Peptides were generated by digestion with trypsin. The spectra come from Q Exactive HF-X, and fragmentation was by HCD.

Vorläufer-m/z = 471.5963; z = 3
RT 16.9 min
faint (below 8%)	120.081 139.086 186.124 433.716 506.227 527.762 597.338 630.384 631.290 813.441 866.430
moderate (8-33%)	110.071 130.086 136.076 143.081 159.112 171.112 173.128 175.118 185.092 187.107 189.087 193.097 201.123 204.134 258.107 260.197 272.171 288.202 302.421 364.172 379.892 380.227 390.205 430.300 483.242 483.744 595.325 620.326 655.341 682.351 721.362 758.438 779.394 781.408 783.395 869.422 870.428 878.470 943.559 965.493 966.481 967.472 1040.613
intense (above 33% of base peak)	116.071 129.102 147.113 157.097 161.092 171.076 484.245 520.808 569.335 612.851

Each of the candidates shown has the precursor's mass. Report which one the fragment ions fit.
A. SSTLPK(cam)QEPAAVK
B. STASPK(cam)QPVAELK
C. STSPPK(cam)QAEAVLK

C fits best. Matched b and y ions stand at 3 for A, 4 for B and 14 for C.

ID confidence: probable, 90%
Annotated peaks: 129.10 = y1-H2O | 130.09 = y1-NH3 | 147.11 = y1 | 157.10 = int. SP-CO | 161.09 = a2 | 171.08 = b2-H2O | 171.11 = int. AV | 185.09 = int. SP | 189.09 = b2 | 258.11 = b3-H2O | 260.20 = y2 | 379.89 = y10+++ | 380.23 = int. PPK(cam) | 430.30 = y4 | 483.24 = b9-H2O++ | 520.81 = y9++ | 527.76 = b10++ | 569.34 = y10++ | 612.85 = y11++ | 630.38 = y6 | 655.34 = b6 | 682.35 = int. PK(cam)QAEA | 758.44 = y7 | 783.40 = b7 | 943.56 = y8 | 1040.61 = y9